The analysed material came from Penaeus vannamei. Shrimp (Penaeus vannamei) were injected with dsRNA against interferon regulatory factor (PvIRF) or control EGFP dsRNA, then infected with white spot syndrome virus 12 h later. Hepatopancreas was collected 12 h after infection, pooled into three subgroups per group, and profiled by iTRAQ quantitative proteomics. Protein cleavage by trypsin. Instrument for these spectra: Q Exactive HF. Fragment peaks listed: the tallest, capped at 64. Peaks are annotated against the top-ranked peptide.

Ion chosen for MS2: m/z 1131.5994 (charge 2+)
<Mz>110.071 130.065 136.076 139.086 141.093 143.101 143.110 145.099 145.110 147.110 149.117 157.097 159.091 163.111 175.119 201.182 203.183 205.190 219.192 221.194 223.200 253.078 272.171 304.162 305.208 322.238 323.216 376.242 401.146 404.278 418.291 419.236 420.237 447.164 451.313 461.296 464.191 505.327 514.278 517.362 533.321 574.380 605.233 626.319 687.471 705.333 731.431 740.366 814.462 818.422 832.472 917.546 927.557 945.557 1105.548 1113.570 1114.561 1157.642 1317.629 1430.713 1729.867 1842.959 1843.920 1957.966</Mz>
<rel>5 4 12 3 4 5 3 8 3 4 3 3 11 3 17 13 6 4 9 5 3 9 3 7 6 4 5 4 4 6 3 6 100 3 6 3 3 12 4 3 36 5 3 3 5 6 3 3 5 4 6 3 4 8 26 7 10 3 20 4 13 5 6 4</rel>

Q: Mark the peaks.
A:
175.119 y1 +R
304.162 y2 +E
464.191 y3 +C(cam)
705.333 y6 +GAI
818.422 y7 +I
1105.548 y10 +GMV
1317.629 y12 +PD
1430.713 y13 +L
1729.867 y16 +PTT
1842.959 y17 +L
420.237 b1 +(itraq8)-D
533.321 b2 +L
731.431 b4 +PT
832.472 b5 +T
945.557 b6 +L
1157.642 b8 +PD
447.164 y3-NH3
814.462 b5-H2O
927.557 b6-H2O
505.327 a2
401.146 PDGM internal

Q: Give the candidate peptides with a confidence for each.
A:
- (itraq8)-DLPTTLPDGMVIGAIC(cam)ER (0.99)

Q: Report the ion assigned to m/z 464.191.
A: m/z 464.191: y3, the last 3 residues (CER), charge 1+.

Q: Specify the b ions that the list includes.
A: b1, b2, b4, b5, b6 and b8.

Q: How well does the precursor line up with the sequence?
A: Against the calculated m/z of 1131.5924, the error is +6.2 ppm.